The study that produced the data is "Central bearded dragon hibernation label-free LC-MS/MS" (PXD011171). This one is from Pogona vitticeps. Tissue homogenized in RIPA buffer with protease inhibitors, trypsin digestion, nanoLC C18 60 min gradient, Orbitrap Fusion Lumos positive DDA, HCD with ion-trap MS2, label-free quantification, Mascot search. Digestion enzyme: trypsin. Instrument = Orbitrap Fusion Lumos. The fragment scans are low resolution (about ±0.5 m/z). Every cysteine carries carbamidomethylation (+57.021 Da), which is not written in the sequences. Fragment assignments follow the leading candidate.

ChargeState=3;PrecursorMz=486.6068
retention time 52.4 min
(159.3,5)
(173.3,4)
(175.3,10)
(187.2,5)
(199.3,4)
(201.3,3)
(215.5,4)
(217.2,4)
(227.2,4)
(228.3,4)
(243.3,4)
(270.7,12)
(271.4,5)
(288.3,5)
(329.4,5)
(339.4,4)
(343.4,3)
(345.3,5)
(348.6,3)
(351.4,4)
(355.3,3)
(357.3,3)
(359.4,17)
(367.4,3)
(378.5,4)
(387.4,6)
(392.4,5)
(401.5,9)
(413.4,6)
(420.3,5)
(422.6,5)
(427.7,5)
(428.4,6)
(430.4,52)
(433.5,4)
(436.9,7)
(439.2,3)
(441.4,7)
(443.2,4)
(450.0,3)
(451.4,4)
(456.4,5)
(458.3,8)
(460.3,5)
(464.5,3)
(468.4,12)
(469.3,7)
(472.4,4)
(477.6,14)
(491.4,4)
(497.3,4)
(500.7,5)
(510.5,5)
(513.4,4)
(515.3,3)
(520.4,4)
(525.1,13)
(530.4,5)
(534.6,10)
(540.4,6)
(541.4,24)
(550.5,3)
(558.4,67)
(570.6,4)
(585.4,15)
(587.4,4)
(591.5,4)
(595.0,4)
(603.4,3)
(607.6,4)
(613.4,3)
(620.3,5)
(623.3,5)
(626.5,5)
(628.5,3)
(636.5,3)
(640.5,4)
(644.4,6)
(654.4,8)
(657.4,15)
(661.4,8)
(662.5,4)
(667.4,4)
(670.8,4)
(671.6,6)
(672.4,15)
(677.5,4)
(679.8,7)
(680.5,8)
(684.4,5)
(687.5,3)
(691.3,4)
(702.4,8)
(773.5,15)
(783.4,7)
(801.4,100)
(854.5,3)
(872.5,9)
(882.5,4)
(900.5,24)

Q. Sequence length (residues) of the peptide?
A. It has 13 residues.

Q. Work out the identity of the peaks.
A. 175.3 y1 | 288.3 y2 | 359.4 y3 | 430.4 y4 | 558.4 y5 | 657.4 y6 | 187.2 b2 | 343.4 b3 | 456.4 b4 | 585.4 b5 | 672.4 b6 | 801.4 b7 | 401.5 b7++ | 900.5 b8 | 654.4 b6-H2O | 773.5 a7 | 541.4 y5-NH3 or b10-H2O++

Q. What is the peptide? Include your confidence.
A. VSRLESEVQAAIR
Estimated confidence: 99%
Competing matches: n/a

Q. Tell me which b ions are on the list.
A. b2, b3, b4, b5, b6, b7 and b8.

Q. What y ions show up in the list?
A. y1, y2, y3, y4, y5 and y6.